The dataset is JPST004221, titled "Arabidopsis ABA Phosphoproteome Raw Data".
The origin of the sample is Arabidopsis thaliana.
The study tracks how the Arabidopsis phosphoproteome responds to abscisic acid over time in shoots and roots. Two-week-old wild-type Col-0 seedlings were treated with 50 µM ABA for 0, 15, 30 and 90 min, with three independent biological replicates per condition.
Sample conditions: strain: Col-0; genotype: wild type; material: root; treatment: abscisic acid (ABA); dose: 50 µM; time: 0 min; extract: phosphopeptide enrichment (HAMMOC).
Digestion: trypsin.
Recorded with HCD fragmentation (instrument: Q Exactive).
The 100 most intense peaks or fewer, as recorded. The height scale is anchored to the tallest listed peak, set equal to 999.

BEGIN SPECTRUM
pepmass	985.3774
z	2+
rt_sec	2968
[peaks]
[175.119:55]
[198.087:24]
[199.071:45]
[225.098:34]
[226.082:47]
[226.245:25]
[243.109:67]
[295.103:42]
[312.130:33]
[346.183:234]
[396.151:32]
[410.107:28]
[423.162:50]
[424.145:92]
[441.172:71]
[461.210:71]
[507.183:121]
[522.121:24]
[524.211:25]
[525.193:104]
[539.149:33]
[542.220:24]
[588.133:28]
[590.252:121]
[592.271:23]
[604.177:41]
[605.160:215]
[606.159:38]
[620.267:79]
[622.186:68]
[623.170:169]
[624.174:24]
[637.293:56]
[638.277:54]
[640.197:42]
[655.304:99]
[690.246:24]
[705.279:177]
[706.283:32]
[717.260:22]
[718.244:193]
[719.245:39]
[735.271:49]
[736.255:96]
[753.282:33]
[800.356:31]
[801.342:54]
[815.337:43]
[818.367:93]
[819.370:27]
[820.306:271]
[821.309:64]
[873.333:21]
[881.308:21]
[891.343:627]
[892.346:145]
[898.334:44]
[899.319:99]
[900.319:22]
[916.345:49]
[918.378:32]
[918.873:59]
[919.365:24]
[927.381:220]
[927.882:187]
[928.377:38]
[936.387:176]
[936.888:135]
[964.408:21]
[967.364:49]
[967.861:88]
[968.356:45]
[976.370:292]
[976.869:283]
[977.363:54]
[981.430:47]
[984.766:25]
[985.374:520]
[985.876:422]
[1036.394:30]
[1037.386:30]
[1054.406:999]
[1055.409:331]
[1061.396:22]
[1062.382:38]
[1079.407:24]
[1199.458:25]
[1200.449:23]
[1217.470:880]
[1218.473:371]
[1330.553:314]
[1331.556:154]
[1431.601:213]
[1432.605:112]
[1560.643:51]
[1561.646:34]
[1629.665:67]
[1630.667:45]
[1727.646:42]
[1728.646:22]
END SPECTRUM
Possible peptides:
1. QNS[Phospho]ETLYYADDEDGNR (99%)
Modifications: phosphorylation on S3; Formula: C77H113N22O37P; Calculated monoisotopic mass: 1968.7375 Da; Intensity explained: 79%; Bond coverage: 13 of 15; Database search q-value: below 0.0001; Stretches of unproven order: Q1-N2, G14-N15
Assignments:
| m/z | ion |
|---|---|
| 175.119 | y1 |
| 346.183 | y3 |
| 461.210 | y4 |
| 590.252 | y5 |
| 705.279 | y6 |
| 820.306 | y7 |
| 891.343 | y8 |
| 1054.406 | y9 |
| 1217.470 | y10 |
| 1330.553 | y11 |
| 1431.601 | y12 |
| 1560.643 | y13 |
| 1727.646 | y14 |
| 243.109 | b2 |
| 410.107 | b3 |
| 539.149 | b4 |
| 640.197 | b5 |
| 753.282 | b6 |
| 916.345 | b7 |
| 1079.407 | b8 |
| 873.333 | y8-H2O |
| 1036.394 | y9-H2O |
| 1037.386 | y9-NH3 |
| 1199.458 | y10-H2O |
| 1629.665 | y14-H3PO4 |
| 815.337 | y14-H3PO4(2+) |
| 225.098 | b2-H2O |
| 226.082 | b2-NH3 |
| 312.130 | b3-H3PO4 |
| 441.172 | b4-H3PO4 |
| 522.121 | b4-NH3 |
| 542.220 | b5-H3PO4 |
| 622.186 | b5-H2O |
| 623.170 | b5-NH3 |
| 655.304 | b6-H3PO4 |
| 735.271 | b6-H2O |
| 736.255 | b6-NH3 |
| 818.367 | b7-H3PO4 |
| 898.334 | b7-H2O |
| 899.319 | b7-NH3 |
| 981.430 | b8-H3PO4 |
| 1061.396 | b8-H2O |
| 1062.382 | b8-NH3 |
| 936.387 | parent-H3PO4(2+) |
| 976.370 | parent-H2O(2+) |
| 985.374 | parent(2+) |
| 624.174 | b5-NH3 13C |
| 706.283 | y6 13C |
| 819.370 | b7-H3PO4 13C |
| 821.309 | y7 13C |
| 892.346 | y8 13C |
| 900.319 | b7-NH3 13C |
| 936.888 | parent-H3PO4(2+) 13C |
| 976.869 | parent-H2O(2+) 13C |
| 977.363 | parent-H2O(2+) 13C2 |
| 985.876 | parent(2+) 13C |
| 1055.409 | y9 13C |
| 1218.473 | y10 13C |
| 1331.556 | y11 13C |
| 1432.605 | y12 13C |
| 1561.646 | y13 13C |
| 1630.667 | y14-H3PO4 13C |
| 1728.646 | y14 13C |